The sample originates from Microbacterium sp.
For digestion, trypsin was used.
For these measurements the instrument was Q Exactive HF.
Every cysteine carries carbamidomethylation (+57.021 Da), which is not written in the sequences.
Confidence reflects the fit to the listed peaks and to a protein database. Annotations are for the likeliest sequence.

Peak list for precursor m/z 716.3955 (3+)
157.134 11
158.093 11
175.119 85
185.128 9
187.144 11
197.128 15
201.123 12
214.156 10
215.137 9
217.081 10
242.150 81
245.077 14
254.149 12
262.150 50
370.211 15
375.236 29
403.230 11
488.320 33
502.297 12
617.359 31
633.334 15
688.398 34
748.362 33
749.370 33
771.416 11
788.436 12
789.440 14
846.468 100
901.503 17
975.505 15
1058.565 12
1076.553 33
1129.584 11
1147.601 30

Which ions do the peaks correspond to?
y1 +R (175.119), y2 +S (262.150), y3 +L (375.236), y4 +I (488.320), y5 +E (617.359), y6 +A (688.398), y7 +T (789.440), y8 +G (846.468), y9 +E (975.505), y10 +T (1076.553), y11 +A (1147.601), b2 +LQ (242.150), b3 +Q (370.211), b7 (788.436), b8 +I (901.503), y1-NH3 (158.093), y10-H2O (1058.565), y11-H2O (1129.584), b7-NH3 (771.416), a2 (214.156), TI-CO internal (187.144), TI-H2O internal (197.128), LS internal (201.123), TI internal (215.137)

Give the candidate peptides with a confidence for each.
#1 LQQLGFTIVATEGTAEILSR - 99%

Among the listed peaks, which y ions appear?
y1, y2, y3, y4, y5, y6, y7, y8, y9, y10 and y11.

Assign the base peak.
The annotation at m/z 846.468 is y8, which stands for the last 8 residues (GTAEILSR), charge 1+.

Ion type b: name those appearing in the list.
b2, b3, b7 and b8.

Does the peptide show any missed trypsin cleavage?
No.